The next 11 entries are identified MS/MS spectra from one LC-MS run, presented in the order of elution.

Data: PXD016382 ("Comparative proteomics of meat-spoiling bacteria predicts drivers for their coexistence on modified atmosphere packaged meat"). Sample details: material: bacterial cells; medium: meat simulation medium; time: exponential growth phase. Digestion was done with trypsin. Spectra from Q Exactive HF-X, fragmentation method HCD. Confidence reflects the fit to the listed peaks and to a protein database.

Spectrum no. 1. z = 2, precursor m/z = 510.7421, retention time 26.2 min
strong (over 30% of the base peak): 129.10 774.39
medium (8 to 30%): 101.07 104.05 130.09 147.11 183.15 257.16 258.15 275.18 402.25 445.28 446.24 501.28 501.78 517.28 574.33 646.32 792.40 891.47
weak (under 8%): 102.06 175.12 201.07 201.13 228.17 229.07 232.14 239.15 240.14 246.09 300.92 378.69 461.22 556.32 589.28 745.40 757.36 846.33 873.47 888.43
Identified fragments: y1 +R = 175.12, y3 +LN = 402.25, y4 +D = 517.28, y5 +E = 646.32, y6 +Q = 774.39, y7 +N = 888.43, b2 +MN = 246.09, y6-NH3 = 757.36, y6-H2O 2+ = 378.69, b2-NH3 = 229.07, Imm-Q = 101.07, Imm-E = 102.06, Imm-M = 104.05
Best candidate: MNQEDLNR via the M+1 peak
Chance of being right: 0.99
Modifications: none
Matched intensity: 28%

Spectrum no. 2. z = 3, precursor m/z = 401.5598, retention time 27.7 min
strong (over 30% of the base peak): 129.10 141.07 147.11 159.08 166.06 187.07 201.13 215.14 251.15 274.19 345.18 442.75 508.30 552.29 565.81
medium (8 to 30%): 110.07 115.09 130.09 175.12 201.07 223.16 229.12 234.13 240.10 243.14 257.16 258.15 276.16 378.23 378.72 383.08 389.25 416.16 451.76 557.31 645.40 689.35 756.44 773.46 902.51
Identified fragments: y1 +K = 147.11, y2 +E = 276.16, y5 +QKL = 645.40, y6 +Q = 773.46, y7 +E = 902.51, y7 2+ = 451.76, y8 2+ +L = 508.30, y9 2+ +D = 565.81, b2 +AD = 187.07, y1-H2O = 129.10, y1-NH3 = 130.09, y2-H2O = 258.15, y6-NH3 = 756.44, y6-H2O 2+ = 378.23, y6-NH3 2+ = 378.72, y7-H2O 2+ = 442.75, a2 = 159.08
Best candidate: ADLEQQKLEK via the M+1 peak
Chance of being right: 0.99
Modifications: none
Matched intensity: 38%

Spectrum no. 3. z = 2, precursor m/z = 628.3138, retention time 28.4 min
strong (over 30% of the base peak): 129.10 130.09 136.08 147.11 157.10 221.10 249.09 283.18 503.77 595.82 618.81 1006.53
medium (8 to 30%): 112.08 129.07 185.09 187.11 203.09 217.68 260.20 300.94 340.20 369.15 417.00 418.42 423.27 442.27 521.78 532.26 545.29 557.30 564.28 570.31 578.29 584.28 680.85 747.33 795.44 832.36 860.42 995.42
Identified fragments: y1 +K = 147.11, y2 +L = 260.20, y3 +Y = 423.27, y6 +KED = 795.44, y8 +PN = 1006.53, y8 2+ = 503.77, b2 +M[Oxidation]T = 249.09, b7 = 832.36, y1-H2O = 129.10, y1-NH3 = 130.09, y9-H2O 2+ = 545.29, b2-CH4SO = 185.09, a2 = 221.10, precursor-CH4SO 2+ = 595.82, precursor-H2O 2+ = 618.81, internal PNK = 340.20, internal PNKED = 584.28, Imm-Y = 136.08
Best candidate: M[Oxidation]TPNKEDYLK via the M+1 peak
Chance of being right: 0.99
Modifications: oxidation on M1
Matched intensity: 67%

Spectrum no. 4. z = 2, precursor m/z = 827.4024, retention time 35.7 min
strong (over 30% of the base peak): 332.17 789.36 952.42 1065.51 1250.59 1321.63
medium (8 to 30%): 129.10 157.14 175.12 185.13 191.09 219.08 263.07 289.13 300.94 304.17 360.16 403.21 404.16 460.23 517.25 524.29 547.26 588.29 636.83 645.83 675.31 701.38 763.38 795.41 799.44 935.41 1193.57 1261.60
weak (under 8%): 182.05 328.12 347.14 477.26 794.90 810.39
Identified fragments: y1 +R = 175.12, y2 +E = 304.17, y4 +NE = 547.26, y5 +Q = 675.31, y6 +N = 789.36, y7 +Y = 952.42, y8 +I = 1065.51, y9 +Q = 1193.57, y10 +G = 1250.59, y11 +A = 1321.63, b2 +AI = 185.13, b3 +M[Oxidation] = 332.17, b4 +A = 403.21, b5 +G = 460.23, b6 +Q = 588.29, b7 +I = 701.38, y7-NH3 = 935.41, b6-CH4SO = 524.29, a2 = 157.14, precursor-CH4SO 2+ = 794.90, internal M[Oxidation]A-CO = 191.09, internal M[Oxidation]A = 219.08, internal M[Oxidation]AGQ = 404.16, precursor-CH4SO 2+ iso1 = 795.41
Best candidate: AIM[Oxidation]AGQIYNQNEER via the M+1 peak
Chance of being right: 0.99
Modifications: oxidation on M3
Matched intensity: 77%

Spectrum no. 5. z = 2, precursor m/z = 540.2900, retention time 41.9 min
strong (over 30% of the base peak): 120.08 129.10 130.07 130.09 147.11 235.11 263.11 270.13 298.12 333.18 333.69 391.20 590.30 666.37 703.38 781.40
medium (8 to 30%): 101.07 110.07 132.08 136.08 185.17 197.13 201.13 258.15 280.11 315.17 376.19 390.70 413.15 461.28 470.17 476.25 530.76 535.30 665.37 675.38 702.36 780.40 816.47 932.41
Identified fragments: y1 +K = 147.11, y5 = 476.25, y6 +N = 590.30, y7 +L = 703.38, y8 +I = 816.47, b2 +DF = 263.11, b3 +I = 376.19, y1-H2O = 129.10, y1-NH3 = 130.09, y3-NH3 = 315.17, a2 = 235.11, Imm-Q = 101.07, Imm-F = 120.08
Best candidate: DFILNGSQGK via the M+1 peak
Chance of being right: 0.99
Modifications: none
Matched intensity: 44%

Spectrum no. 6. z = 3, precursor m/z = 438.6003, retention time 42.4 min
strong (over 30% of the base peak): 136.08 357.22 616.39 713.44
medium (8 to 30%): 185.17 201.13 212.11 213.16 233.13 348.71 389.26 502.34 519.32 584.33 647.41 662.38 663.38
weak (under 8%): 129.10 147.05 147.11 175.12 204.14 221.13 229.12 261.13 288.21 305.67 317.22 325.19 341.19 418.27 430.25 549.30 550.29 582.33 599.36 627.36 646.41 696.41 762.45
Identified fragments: y1 +K = 147.11, y3 +GL = 317.22, y4 +T = 418.27, y5 +T = 519.32, b2 +VL = 213.16, b5 +HYA = 584.33, b6 2+ +P = 341.19, y1-H2O = 129.10, y4-NH3 2+ = 201.13, a2 = 185.17, Imm-Y = 136.08
Best candidate: VLHYAPITTGLK via the M+1 peak
Chance of being right: 0.99
Modifications: none
Matched intensity: 29%

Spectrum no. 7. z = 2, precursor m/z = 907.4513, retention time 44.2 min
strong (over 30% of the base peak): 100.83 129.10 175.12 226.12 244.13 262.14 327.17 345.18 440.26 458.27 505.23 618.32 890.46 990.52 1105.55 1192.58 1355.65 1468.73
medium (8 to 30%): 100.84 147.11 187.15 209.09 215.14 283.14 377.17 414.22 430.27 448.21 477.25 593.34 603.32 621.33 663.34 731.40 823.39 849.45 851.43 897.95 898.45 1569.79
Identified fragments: y1 +K = 147.11, y2 +D = 262.14, y3 +D = 377.17, y4 +A = 448.21, y5 +G = 505.23, y6 +L = 618.32, y7 +I = 731.40, y10 +GTT = 990.52, y11 +D = 1105.55, y12 +S = 1192.58, y13 +Y = 1355.65, y14 +I = 1468.73, y15 +T = 1569.79, y16 2+ +K = 849.45, b2 +DK = 244.13, b3 +T = 345.18, b4 +I = 458.27, b5 +Y = 621.33, b7 +SD = 823.39, y1-H2O = 129.10, b2-H2O = 226.12, b3-H2O = 327.17, b4-H2O = 440.26, b5-H2O = 603.32, a4 = 430.27, a5 = 593.34, precursor-H2O 2+ = 897.95, precursor-NH3 2+ = 898.45, internal TI-CO = 187.15, internal TI = 215.14
Best candidate: DKTIYSDGTTILGADDK via the M+1 peak
Chance of being right: 0.90
Modifications: none
Matched intensity: 81%

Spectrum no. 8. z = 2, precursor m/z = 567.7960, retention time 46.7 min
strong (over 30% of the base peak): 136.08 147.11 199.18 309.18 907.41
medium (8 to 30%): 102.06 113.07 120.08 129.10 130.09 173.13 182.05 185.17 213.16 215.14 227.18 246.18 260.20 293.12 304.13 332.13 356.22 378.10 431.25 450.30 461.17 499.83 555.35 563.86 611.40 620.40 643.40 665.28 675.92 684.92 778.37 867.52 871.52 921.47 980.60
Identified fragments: y1 +K = 147.11, y3 +HF = 431.25, y5 +LV = 643.40, y7 +DL = 871.52, b3 +DM[Oxidation]D = 378.10, y1-H2O = 129.10, y1-NH3 = 130.09, Imm-F = 120.08
Best candidate: DM[Oxidation]DLLVHFK via the M+1 peak
Chance of being right: 0.99
Modifications: oxidation on M2
Matched intensity: 18%

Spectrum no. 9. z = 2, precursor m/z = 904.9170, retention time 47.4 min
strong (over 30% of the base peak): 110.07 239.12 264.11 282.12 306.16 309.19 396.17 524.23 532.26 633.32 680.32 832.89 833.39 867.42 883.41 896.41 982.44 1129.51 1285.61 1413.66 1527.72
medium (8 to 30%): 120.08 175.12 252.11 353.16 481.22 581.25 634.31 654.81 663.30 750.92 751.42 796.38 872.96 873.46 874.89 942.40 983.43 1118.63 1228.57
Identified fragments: y1 +R = 175.12, y2 +M = 306.16, y4 +PE = 532.26, y5 +T = 633.32, y6 +Y = 796.38, y7 +A = 867.42, y8 +D = 982.44, y9 +F = 1129.51, y11 +GV = 1285.61, y12 +Q = 1413.66, y13 +N = 1527.72, y14 2+ +H = 832.89, b2 +[Carbamyl]-TH = 282.12, b3 +N = 396.17, b4 +Q = 524.23, b5 +G = 581.25, b6 +V = 680.32, y11-H2O 2+ = 634.31, b2-H2O = 264.11, b6-NH3 = 663.30, precursor-NH3 2+ = 896.41, internal HN = 252.11, Imm-H = 110.07, Imm-F = 120.08, y14 2+ iso1 = 833.39
Best candidate: [Carbamyl]-THNQGVFDAYTPEMR
Chance of being right: 0.90
Modifications: carbamylation on the N-terminus
Matched intensity: 71%

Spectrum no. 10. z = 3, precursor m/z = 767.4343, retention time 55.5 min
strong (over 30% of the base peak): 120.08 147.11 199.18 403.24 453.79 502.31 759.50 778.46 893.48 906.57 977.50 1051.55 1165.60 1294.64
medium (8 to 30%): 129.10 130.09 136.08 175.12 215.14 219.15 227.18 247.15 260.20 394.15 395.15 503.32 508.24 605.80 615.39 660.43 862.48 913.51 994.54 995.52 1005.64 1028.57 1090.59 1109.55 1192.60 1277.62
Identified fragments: y1 +R = 175.12, y3 +VE = 403.24, y4 +V = 502.31, y5 +L = 615.39, y6 +Y = 778.46, y7 +D = 893.48, y8 +T = 994.54, y9 +G = 1051.55, y10 +N = 1165.60, y11 +E = 1294.64, b6 = 660.43, b7 +V = 759.50, b8 +F = 906.57, b8 2+ = 453.79, b9 +V = 1005.64, b9 2+ = 503.32, y8-NH3 = 977.50, y11-NH3 = 1277.62, internal VF-CO = 219.15, internal VF = 247.15, Imm-F = 120.08, Imm-Y = 136.08
Best candidate: IPRPPVVFVENGTDYLVVER via the M+1 peak
Chance of being right: 0.99
Modifications: none
Matched intensity: 69%

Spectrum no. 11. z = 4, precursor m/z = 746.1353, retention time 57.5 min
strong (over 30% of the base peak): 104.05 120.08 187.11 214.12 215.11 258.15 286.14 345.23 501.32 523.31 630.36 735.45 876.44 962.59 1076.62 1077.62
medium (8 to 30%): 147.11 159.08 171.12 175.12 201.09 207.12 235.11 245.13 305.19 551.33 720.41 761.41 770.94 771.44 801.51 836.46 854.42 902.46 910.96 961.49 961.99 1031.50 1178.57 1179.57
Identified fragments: y1 +R = 175.12, y3 +AV = 345.23, y5 +GV = 501.32, y6 +E = 630.36, y7 +M = 761.41, y8 +D = 876.44, y11 +TAM = 1179.57, b2 +TG = 159.08, b3 +V = 258.15, internal EGV = 286.14, Imm-M = 104.05, Imm-F = 120.08
Best candidate: TGVITFNLEGVHPHDLATAMDMEGVAVR via the M+1 peak
Chance of being right: 0.85
Modifications: none
Matched intensity: 41%